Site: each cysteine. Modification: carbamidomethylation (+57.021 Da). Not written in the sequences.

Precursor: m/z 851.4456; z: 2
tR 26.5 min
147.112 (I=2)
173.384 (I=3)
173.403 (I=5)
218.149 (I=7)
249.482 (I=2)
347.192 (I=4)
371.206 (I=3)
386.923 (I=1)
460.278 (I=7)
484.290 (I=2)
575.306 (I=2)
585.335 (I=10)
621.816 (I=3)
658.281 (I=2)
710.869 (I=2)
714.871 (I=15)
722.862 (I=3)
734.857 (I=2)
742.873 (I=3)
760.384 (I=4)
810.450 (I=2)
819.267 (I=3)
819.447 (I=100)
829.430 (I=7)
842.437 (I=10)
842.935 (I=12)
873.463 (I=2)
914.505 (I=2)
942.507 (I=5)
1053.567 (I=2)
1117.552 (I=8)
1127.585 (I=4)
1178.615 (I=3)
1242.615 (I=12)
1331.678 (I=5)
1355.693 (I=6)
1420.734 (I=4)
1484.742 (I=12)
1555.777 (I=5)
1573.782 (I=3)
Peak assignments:
| m/z | ion |
|---|---|
| 147.11 | y1 |
| 218.15 | y2 |
| 347.19 | y3 |
| 371.21 | b3 |
| 460.28 | y4 |
| 484.29 | b4 |
| 575.31 | y5 |
| 585.34 | b5 |
| 621.82 | b11++ |
| 658.28 | PM(+15.99)IGQD internal |
| 742.87 | b13++ |
| 760.38 | y7 |
| 819.45 | p-CH4SO++ |
| 829.43 | b7 |
| 842.44 | p-H2O++ |
| 842.94 | p-NH3++ |
| 873.46 | y8 |
| 942.51 | b8 |
| 1117.55 | y10 |
| 1127.59 | b10 |
| 1178.62 | b11-CH4SO |
| 1242.62 | b11 |
| 1331.68 | y12 |
| 1355.69 | b12 |
| 1420.73 | b13-CH4SO |
| 1484.74 | b13 |
| 1555.78 | b14 |
Sequence: VRDLTPM(+15.99)IGQDIEAK (0.99)
Mods: oxidation on M7
Elemental formula: C72H124N20O25S
Precursor error: -0.0 ppm
Share of listed intensity explained: 85%
Backbone bonds with an ion: 10 of 14
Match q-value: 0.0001
Taxon: Ferrimicrobium acidiphilum
Order not shown by the fragments: V1-D3, P6-M7, G9-Q10

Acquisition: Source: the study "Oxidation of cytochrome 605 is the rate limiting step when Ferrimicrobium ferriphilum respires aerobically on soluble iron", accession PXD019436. Source species: Ferrimicrobium acidiphilum DSM 19497. Recorded for this sample: run type: fraction series; strain: DSM 19497; material: cells; fraction: basic reverse phase fraction 09. The digesting enzyme was trypsin. Precursors were fragmented using HCD; instrument: Orbitrap Fusion.